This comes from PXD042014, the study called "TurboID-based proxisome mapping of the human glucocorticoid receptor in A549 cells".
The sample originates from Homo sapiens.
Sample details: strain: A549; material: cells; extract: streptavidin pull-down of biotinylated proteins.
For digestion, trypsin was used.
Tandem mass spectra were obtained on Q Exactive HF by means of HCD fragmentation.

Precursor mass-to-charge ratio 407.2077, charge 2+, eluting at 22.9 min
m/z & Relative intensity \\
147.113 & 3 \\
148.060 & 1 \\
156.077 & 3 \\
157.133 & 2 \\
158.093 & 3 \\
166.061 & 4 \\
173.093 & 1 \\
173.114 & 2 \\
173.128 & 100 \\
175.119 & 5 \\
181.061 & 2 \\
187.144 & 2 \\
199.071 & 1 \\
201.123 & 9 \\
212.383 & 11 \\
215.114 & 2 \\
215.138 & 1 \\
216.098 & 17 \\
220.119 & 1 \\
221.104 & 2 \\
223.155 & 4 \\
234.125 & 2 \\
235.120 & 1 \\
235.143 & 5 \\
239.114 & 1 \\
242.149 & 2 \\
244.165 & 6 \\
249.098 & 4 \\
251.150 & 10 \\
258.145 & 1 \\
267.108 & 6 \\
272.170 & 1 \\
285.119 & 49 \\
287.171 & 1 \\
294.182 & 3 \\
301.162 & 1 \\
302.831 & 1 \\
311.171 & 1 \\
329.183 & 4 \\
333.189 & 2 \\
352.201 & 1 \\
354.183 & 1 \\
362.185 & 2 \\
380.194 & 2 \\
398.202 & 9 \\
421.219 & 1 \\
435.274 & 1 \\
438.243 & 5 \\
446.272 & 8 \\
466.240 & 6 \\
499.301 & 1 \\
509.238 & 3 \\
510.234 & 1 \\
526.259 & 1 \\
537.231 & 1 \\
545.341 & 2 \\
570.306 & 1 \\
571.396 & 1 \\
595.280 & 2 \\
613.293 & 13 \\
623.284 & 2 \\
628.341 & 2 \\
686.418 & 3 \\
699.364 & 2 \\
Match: SLSQIHE 0.98
Elemental formula: C34H56N10O13; Calculated mass: 812.4028 Da; Bond coverage: 5 of 6; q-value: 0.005; Protein: Myoferlin (MYOF, Q9NZM1); Residues: 729-735; Organism: Homo sapiens
Interpreted peaks: y1 = 148.060 | a2 = 173.128 | b2 = 201.123 | internal SQ = 216.098 | internal IH-CO = 223.155 | internal QI = 242.149 | internal IH = 251.150 | y2-H2O = 267.108 | y2 = 285.119 | internal LSQ-H2O = 311.171 | internal LSQ = 329.183 | y3-H2O = 380.194 | y3 = 398.202 | internal SQIH = 466.240 | y4-NH3 = 509.238 | y4 = 526.259 | y5-H2O = 595.280 | y5 = 613.293